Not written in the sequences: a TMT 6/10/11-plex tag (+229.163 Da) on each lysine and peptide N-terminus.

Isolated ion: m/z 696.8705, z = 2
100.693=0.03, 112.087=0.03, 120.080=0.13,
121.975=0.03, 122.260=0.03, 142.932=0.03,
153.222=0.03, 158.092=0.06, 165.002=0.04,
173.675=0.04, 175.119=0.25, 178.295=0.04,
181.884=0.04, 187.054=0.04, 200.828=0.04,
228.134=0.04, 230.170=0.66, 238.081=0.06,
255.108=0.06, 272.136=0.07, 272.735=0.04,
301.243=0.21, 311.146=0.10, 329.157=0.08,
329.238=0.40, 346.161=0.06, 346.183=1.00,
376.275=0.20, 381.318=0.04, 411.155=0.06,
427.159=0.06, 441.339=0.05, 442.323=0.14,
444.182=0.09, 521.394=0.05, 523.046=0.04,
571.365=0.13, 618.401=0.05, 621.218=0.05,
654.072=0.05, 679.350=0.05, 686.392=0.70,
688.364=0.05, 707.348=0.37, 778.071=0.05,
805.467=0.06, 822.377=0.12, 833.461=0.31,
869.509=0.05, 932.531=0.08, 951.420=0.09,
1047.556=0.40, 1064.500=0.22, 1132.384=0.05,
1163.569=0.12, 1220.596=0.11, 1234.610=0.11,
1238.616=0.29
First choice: VLEDFVDGNR
Estimated probability: 0.99
Calculated monoisotopic mass: 1391.7248 Da; Explained intensity: 71%; From protein: Kinase (ITPKC, A0A8C0S6B2); Location: 556-565; Organism: Canis lupus; Observed mass: 1391.726 Da
Interpreted peaks: Imm-R-17 at 112.087, Imm-F at 120.080, y1-17 at 158.092, y1 at 175.119, cleaved tag at 230.170, y2-17 at 272.136, a1 at 301.243, y3-17 at 329.157, b1 at 329.238, y3 at 346.183, b2 at 442.323, y4-17 at 444.182, b3 at 571.365, b4 at 686.392, y6 at 707.348, a5 at 805.467, y7 at 822.377, b5 at 833.461, b6 at 932.531, y8 at 951.420, b7 at 1047.556, y9 at 1064.500

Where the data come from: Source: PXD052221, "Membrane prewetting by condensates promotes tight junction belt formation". Species: Canis lupus familiaris. Time-resolved APEX2 proximity proteomics of ZO-1 in MDCK-II cells after a calcium switch, to follow how tight junction composition changes during belt assembly. Samples are compared with the calcium-depleted state (time zero) using TMT10plex labelling. Sample conditions: strain: MDCK-II. Peptides were generated by digestion with trypsin. Instrument used: Orbitrap Fusion Lumos.